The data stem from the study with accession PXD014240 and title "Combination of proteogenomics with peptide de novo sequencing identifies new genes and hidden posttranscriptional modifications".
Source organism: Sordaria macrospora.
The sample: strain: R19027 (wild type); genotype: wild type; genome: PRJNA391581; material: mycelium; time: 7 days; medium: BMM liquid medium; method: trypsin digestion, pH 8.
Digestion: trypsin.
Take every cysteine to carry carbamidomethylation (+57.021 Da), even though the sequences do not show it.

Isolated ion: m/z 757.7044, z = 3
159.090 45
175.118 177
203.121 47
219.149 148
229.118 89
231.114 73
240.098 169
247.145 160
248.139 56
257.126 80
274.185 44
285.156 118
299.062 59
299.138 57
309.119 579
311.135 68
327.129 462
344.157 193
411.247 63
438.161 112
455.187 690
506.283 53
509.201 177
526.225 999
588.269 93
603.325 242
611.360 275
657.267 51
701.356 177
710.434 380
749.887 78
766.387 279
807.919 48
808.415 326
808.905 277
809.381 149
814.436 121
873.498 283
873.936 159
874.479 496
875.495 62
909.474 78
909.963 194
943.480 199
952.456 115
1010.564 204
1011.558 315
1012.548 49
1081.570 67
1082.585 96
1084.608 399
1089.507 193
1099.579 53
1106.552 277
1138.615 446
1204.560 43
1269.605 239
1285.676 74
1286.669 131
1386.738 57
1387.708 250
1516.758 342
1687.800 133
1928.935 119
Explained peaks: 175.12 = y1, 274.19 = y2, 411.25 = y3, 611.36 = y5, 710.43 = y6, 873.50 = y7, 1010.56 = y8, 1081.57 = y9, 1138.62 = y10, 1285.68 = y11, 1386.74 = y12, 807.92 = y14²⁺, 327.13 = b3, 455.19 = b4, 526.23 = b5, 657.27 = b6, 749.89 = y13-NH3²⁺, 309.12 = b3-H2O, 438.16 = b4-NH3, 509.20 = b5-NH3, 299.14 = a3, 203.12 = int MV-CO, 229.12 = int VE, 231.11 = int MV, 257.13 = int QQ, 344.16 = int SQQ
Peptide: (pyro)-QSQQAMVETFGAHYVSLHVR - 99%
Monoisotopic mass: 2270.0902 Da | Cleavages seen: 15 of 19 | Protein's organism: Sordaria macrospora | Order not shown by the fragments: Q1-Q3, V7-E8, S16-L17